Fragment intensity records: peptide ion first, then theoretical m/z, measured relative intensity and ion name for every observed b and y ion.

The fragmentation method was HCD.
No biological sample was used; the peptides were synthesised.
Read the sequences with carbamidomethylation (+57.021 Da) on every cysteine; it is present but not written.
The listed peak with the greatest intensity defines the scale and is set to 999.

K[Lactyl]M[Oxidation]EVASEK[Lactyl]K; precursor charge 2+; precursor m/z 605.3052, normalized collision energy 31
147.113   573 [y1]; 347.229   759 [y2]; 348.159   356 [b2]
432.194   16 [b7^2]; 476.271   135 [y3]; 477.201   485 [b3]
505.247   45 [y8^2]; 532.252   22 [b8^2]; 563.304   423 [y4]
576.270   83 [b4]; 634.341   592 [y5]; 647.307   58 [b5]
733.409   496 [y6]; 862.452   999 [y7]; 1009.487   191 [y8]
1063.498   29 [b8]

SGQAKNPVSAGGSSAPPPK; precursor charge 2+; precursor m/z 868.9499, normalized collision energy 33
145.061   32 [b2]; 147.113   73 [y1]; 244.166   95 [y2]
341.218   204 [y3]; 438.271   46 [y4]; 472.251   999 [b5]
868.452   32 [y10]

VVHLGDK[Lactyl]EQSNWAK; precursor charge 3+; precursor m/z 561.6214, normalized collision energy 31
147.113   756 [y1]; 199.144   16 [b2]; 218.150   999 [y2]
336.203   335 [b3]; 367.185   86 [y6^2]; 404.229   183 [y3]
411.229   269 [b7^2]; 449.287   137 [b4]; 475.751   95 [b8^2]
506.309   84 [b5]; 518.272   184 [y4]; 539.780   62 [b9^2]
589.278   16 [y9^2]; 605.304   771 [y5]; 621.336   279 [b6]
733.357   482 [b12^2]; 733.363   482 [y6]; 742.860   31 [y12^2]
792.394   31 [y13^2]; 821.452   347 [b7]; 862.405   333 [y7]
950.494   277 [b8]; 1062.521   22 [y8]; 1078.553   37 [b9]
1347.654   13 [y11]

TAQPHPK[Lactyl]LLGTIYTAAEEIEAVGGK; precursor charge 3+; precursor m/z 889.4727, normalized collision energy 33
131.081   18 [y3^2]; 147.113   152 [y1]; 173.092   212 [b2]
204.134   113 [y2]; 261.156   823 [y3]; 301.151   123 [b3]
360.224   379 [y4]; 398.203   19 [b4]; 416.719   42 [b7^2]
431.261   515 [y5]; 473.261   77 [b8^2]; 529.803   70 [b9^2]
535.262   171 [b5]; 558.314   68 [b10^2]; 560.304   431 [y6]
608.838   234 [b11^2]; 665.380   62 [b12^2]; 673.388   374 [y7]
746.912   34 [b13^2]; 797.435   76 [b14^2]; 802.430   431 [y8]
832.431   133 [b7]; 832.954   34 [b15^2]; 868.473   37 [b16^2]
931.473   652 [y9]; 932.994   25 [b17^2]; 945.515   379 [b8]
1002.510   999 [y10]; 1058.599   334 [b9]; 1073.547   654 [y11]
1115.621   262 [b10]; 1174.595   530 [y12]; 1216.668   616 [b11]
1329.753   454 [b12]; 1337.658   434 [y13]; 1450.742   23 [y14]
1492.816   145 [b13]; 1593.864   32 [b14]; 1664.901   36 [b15]
1735.938   19 [b16]

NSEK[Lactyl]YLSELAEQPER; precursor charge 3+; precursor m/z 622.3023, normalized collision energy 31
175.119   884 [y1]; 201.111   143 [y3^2]; 202.082   132 [b2]
266.124   67 [b4^2]; 304.162   226 [y2]; 331.125   134 [b3]
365.180   61 [y6^2]; 401.214   777 [y3]; 404.198   69 [b6^2]
486.243   57 [y8^2]; 529.273   315 [y4]; 531.241   164 [b4]
658.315   472 [y5]; 694.304   313 [b5]; 729.353   999 [y6]
807.388   250 [b6]; 842.437   200 [y7]; 894.420   12 [b7]
971.479   161 [y8]; 1023.463   63 [b8]; 1058.511   11 [y9]

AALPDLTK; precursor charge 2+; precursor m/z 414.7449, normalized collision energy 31
143.081   388 [b2]; 147.113   79 [y1]; 248.160   107 [y2]
256.166   93 [b3]; 287.166   183 [y5^2]; 343.708   93 [y6^2]
361.245   76 [y3]; 476.271   80 [y4]; 573.324   999 [y5]
581.329   22 [b6]; 682.377   4 [b7]; 686.408   285 [y6]
757.445   65 [y7]

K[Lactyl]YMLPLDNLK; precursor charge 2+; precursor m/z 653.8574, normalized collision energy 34
147.113   368 [y1]; 260.197   47 [y2]; 350.205   11 [y6^2]
353.186   40 [b5^2]; 364.187   497 [b2]; 374.240   135 [y3]
467.241   29 [b7^2]; 489.267   132 [y4]; 495.227   508 [b3]
602.351   43 [y5]; 608.311   27 [b4]; 699.404   999 [y6]
812.488   265 [y7]; 943.528   380 [y8]; 1106.591   135 [y9]

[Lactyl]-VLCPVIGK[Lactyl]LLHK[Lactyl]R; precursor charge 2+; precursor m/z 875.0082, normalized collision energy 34
172.097   40 [b1]; 175.119   110 [y1]; 285.181   332 [b2]
375.235   75 [y2]; 498.303   30 [y7^2]; 512.294   126 [y3]
554.846   64 [y8^2]; 604.380   23 [y9^2]; 625.378   102 [y4]
652.906   183 [y10^2]; 738.462   114 [y5]; 811.438   22 [b7]
938.578   83 [y6]; 995.600   602 [y7]; 1108.684   313 [y8]
1207.752   99 [y9]; 1304.805   999 [y10]

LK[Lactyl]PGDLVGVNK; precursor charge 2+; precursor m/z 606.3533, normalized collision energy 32
147.113   18 [y1]; 261.156   47 [y2]; 314.207   398 [b2]
360.224   15 [y3]; 401.227   1 [y8^2]; 411.260   1 [b3]
417.246   170 [y4]; 449.753   193 [y9^2]; 516.314   48 [y5]
549.811   59 [y10^2]; 583.309   5 [b5]; 629.398   51 [y6]
696.393   2 [b6]; 744.425   33 [y7]; 795.461   1 [b7]
801.446   44 [y8]; 852.483   1 [b8]; 898.499   999 [y9]
1098.615   4 [y10]

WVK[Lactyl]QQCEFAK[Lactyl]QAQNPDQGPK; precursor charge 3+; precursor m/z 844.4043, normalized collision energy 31
147.113   65 [y1]; 244.166   148 [y2]; 286.155   116 [b2]
301.187   284 [y3]; 321.166   44 [y6^2]; 371.698   34 [b5^2]
378.188   23 [y7^2]; 429.246   296 [y4]; 477.736   13 [y9^2]
486.271   253 [b3]; 544.273   44 [y5]; 614.330   131 [b4]
641.325   999 [y6]; 641.823   45 [y11^2]; 677.341   28 [y12^2]
742.388   177 [b5]; 755.368   580 [y7]; 815.397   8 [y14^2]
883.427   357 [y8]; 954.464   612 [y9]; 1082.522   248 [y10]
1116.013   9 [b17^2]; 1178.530   13 [b8]; 1193.050   19 [b19^2]
1282.639   63 [y11]; 1353.676   79 [y12]; 1500.744   2 [y13]
1648.779   4 [b12]

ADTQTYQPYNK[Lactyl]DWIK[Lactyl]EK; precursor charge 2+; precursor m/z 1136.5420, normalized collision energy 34
147.113   199 [y1]; 187.071   131 [b2]; 276.155   162 [y2]
288.119   278 [b3]; 476.271   537 [y3]; 517.225   242 [b5]
589.356   189 [y4]; 775.435   400 [y5]; 890.462   139 [y6]
1464.737   999 [y10]

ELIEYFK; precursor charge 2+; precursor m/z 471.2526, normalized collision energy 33
147.113   524 [y1]; 243.134   578 [b2]; 294.181   935 [y2]
350.189   47 [y5^2]; 356.218   31 [b3]; 457.245   759 [y3]
586.287   999 [y4]; 699.371   627 [y5]; 812.455   44 [y6]

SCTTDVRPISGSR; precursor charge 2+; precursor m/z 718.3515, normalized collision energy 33
175.119   122 [y1]; 248.070   94 [b2]; 349.118   20 [b3]
386.725   26 [y7^2]; 406.204   57 [y4]; 436.259   999 [y8^2]
493.773   27 [y9^2]; 565.192   31 [b5]; 616.341   209 [y6]
820.362   67 [b7]; 1261.584   41 [b12]

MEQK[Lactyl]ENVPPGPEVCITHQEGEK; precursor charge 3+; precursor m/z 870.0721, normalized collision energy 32
147.113   733 [y1]; 261.090   458 [b2]; 276.155   98 [y2]
333.177   316 [y3]; 389.149   817 [b3]; 462.219   179 [y4]
563.266   47 [b9^2]; 589.265   999 [b4]; 590.278   75 [y5]
704.824   71 [b12^2]; 718.308   418 [b5]; 828.385   77 [y7]
832.351   121 [b6]; 888.933   19 [y16^2]; 931.419   340 [b7]
941.469   160 [y8]; 1028.472   333 [b8]; 1182.546   192 [b10]